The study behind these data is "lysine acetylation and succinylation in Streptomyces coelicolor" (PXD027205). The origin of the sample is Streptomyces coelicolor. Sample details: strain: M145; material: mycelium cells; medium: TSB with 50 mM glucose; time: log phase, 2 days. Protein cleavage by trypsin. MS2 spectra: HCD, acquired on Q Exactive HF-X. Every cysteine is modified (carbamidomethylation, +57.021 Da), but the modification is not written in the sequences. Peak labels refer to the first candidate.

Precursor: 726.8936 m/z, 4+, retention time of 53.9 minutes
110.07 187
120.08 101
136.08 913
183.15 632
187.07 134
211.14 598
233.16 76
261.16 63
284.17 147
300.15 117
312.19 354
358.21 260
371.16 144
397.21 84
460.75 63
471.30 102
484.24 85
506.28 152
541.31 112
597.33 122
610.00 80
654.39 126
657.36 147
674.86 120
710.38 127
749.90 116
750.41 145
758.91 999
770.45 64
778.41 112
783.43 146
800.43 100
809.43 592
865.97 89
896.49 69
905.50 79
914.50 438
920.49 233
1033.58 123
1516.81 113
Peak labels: y2 = 284.17 | y4 = 541.31 | y5 = 654.39 | y6 = 783.43 | y7 = 920.49 | y7++ = 460.75 | y8 = 1033.58 | y11++ = 674.86 | y12++ = 710.38 | y13 = 1516.81 | y13++ = 758.91 | y13+++ = 506.28 | y14++ = 809.43 | y15++ = 865.97 | y16+++ = 610.00 | b2 = 187.07 | b3 = 300.15 | b4 = 397.21 | b6 = 657.36 | b7 = 770.45 | b9 = 914.50 | y13-H2O++ = 749.90 | y14-H2O++ = 800.43 | y16-H2O++ = 905.50 | b9-H2O = 896.49 | int LP-CO = 183.15 | int LP = 211.14 | int LF-CO = 233.16 | int LF = 261.16 | int PIT = 312.19 | int PLF = 358.21 | int PASD = 371.16 | int LPLF = 471.30 | int PASDI = 484.24 | immonium H = 110.07 | immonium F = 120.08 | immonium Y = 136.08 | y13-H2O++ iso1 = 750.41
Sequences that fit:
- ADLPLFLGSYPITPASDILHELSK[Acetyl]HK (very high)
PTMs: acetylation on K24
Molecular formula: C135H210N32O39
Calculated monoisotopic mass: 2903.5433 Da
Precursor error: +0.7 ppm
Explained intensity: 97%
Bonds covered: 18 of 25
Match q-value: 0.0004
Precursor neutral mass: 2903.545 Da
Stretches of unproven order: A1-D2, L5-F6, G8-S9, S16-I18, S23-K24, H25-K26